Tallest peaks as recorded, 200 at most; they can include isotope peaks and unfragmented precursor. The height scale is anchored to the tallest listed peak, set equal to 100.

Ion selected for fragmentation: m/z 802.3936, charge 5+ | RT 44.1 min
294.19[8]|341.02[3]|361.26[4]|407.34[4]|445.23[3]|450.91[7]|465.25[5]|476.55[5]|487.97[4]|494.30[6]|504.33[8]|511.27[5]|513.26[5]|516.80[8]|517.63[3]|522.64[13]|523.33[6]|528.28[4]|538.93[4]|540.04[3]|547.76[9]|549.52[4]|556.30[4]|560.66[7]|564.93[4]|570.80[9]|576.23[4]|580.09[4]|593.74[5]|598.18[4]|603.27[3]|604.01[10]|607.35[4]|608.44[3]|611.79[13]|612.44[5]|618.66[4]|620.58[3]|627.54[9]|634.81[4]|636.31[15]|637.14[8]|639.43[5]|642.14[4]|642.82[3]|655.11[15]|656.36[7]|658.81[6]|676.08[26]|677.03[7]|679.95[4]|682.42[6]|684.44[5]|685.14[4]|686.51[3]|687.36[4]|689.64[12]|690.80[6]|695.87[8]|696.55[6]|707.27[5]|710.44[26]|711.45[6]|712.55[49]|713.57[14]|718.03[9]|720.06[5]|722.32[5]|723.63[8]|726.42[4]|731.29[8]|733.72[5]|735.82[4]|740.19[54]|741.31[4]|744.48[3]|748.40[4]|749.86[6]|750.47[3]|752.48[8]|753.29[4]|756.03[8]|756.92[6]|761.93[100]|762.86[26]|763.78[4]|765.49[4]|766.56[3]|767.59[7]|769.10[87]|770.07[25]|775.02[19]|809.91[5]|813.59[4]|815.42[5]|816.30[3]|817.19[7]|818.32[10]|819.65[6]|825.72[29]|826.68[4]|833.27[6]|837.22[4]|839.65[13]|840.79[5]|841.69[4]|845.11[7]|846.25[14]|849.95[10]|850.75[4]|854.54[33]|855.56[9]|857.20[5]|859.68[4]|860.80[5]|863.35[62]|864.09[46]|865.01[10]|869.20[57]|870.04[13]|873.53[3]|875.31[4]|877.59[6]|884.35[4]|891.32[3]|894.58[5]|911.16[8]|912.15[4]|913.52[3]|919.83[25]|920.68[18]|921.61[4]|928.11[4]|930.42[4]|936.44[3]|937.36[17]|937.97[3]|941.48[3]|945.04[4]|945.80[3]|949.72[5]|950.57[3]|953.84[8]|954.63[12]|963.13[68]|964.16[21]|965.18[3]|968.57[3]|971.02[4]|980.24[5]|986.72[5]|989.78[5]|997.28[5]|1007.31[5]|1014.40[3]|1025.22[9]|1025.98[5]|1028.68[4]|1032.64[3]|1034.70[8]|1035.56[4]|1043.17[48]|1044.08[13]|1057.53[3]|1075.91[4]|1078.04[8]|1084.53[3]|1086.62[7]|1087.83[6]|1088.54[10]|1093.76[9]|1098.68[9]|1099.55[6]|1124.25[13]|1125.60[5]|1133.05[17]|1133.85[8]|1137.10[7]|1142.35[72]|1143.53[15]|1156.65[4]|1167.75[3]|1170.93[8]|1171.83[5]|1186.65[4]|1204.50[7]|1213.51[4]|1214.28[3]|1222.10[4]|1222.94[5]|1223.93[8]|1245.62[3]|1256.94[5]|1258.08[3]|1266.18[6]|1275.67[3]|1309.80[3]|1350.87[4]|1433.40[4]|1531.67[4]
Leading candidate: GHVLFRPTVSQQQSC[Carbamidomethyl]PTC[Carbamidomethyl]STSLLN[Deamidated]GHFKVTYDVSR
Reliability: 0.90
Runners-up: -
Modifications: carbamidomethylation on C15, carbamidomethylation on C18 and deamidation on N24 | Monoisotopic mass: 4006.9418 Da | Error: -2.5 ppm | Backbone bonds with an ion: 17 of 34 | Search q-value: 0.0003 | From protein: Inter-alpha-trypsin inhibitor heavy chain H1 (ITIH1, P19827) | Protein positions: 230-264 | Organism: Homo sapiens | Residues whose order the peaks leave open: G1-V3, L4-R6, P7-S10, Q13-C15, S19-T20, G25-K28, V29-T30, Y31-D32, V33-R35
Peak labels:
  294.19 b3+
  361.26 y3+
  547.76 b10++
  611.79 b11++
  655.11 y11++
  676.08 b12++
  710.44 b6+
  711.45 b6+ 13C
  712.55 y12++
  740.19 y6+ or b13++
  761.93 y20+++
  769.10 y13++
  825.72 y14++
  839.65 y7+
  840.79 y7+ 13C
  863.35 b15++
  869.20 y15++
  919.83 b25+++ or y16++
  963.13 y17++
  1043.17 y18++
  1093.76 y19++
  1124.25 b30+++
  1133.05 y20-H2O++
  1142.35 y20++

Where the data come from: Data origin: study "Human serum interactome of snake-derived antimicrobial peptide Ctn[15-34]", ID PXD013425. The sample was prepared from Homo sapiens. Proteolysis: trypsin. The instrument in this experiment was LTQ Orbitrap Velos; ions were fragmented by CID. The fragment scans are low resolution (about ±0.5 m/z).